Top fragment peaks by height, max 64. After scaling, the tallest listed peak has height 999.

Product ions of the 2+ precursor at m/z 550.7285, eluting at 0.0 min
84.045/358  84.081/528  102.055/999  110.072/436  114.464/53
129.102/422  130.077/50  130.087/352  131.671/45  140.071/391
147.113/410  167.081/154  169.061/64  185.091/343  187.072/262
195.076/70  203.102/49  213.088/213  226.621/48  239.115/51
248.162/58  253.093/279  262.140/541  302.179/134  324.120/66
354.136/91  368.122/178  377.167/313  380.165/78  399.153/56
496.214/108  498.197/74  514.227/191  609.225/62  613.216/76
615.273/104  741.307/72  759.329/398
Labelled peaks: 147.113 y1 +K, 262.140 y2 +D, 377.167 y3 +D, 514.227 y4 +H, 615.273 y5 +T, 759.329 y7 +GS, 380.165 y7^2+, 213.088 b2 +[-17.0265]-QT, 399.153 b4 +EG, 129.102 y1-H2O, 130.087 y1-NH3, 496.214 y4-H2O, 195.076 b2-H2O, 324.120 b3-H2O, 354.136 b7-NH3^2+, 84.045 a1, 185.091 a2, 169.061 int. EG-H2O, 187.072 int. EG, 239.115 int. TH, 253.093 int. HD, 368.122 int. HDD, 84.081 imm. K-NH3, 102.055 imm. E, 110.072 imm. H
Possible sequences:
1) [-17.0265]-QTEGSTHDDK | 0.99
Modified residues: cyclisation to pyroglutamate on the N-terminus
Chemical formula: C43H65N13O21
Explained intensity: 85%
Backbone bonds with an ion: 8 of 9
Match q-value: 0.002
Species: Arabidopsis thaliana
Neutral mass: 1099.442 Da
Order not shown by the fragments: Q1-T2

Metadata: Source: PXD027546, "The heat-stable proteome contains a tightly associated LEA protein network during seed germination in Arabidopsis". Taxonomy: Arabidopsis thaliana. Proteins were digested with trypsin. The fragmentation method was HCD, and the measurements were made on Q Exactive HF.